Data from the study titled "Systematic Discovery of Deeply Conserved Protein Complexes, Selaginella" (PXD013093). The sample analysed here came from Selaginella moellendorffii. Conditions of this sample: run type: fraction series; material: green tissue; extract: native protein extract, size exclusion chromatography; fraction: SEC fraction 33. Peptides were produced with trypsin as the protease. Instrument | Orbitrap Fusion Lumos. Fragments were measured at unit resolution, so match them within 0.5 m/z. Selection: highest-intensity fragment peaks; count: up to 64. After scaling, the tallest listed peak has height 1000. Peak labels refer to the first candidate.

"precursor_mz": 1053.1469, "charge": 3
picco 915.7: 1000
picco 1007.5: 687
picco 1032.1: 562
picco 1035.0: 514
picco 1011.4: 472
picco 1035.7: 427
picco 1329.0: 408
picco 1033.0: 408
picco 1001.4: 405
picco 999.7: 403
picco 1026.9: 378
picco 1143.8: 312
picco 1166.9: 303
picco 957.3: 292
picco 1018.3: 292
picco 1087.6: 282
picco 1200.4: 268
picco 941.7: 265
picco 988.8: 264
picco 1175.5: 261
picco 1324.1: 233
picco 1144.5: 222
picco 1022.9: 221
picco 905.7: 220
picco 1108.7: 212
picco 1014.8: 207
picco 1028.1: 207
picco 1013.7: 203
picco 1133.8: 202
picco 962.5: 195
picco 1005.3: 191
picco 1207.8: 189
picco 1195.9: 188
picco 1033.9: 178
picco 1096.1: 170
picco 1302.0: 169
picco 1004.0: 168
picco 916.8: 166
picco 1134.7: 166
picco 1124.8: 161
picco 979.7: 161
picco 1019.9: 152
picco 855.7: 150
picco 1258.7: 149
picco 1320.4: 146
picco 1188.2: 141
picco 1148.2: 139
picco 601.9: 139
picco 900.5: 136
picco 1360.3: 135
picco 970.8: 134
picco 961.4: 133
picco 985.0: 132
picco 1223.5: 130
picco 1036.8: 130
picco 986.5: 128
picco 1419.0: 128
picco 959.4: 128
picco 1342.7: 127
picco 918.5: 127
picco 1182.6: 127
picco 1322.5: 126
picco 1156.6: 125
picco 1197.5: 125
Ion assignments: 915.7 y17++, 988.8 b9+, 1087.6 b10+, 1329.0 b13+, 855.7 b8-H2O+
Proposed peptides: {"EVEDSELADVAAVSAGNNYEIGDM(+15.99)IAEAMK": "very low, 35%", "EVEDSELADVAAVSAGNNYEIGDMIAEAM(+15.99)K": "very low, 25%"}
The site of the modification is ambiguous.
Measured neutral mass: 3156.419 Da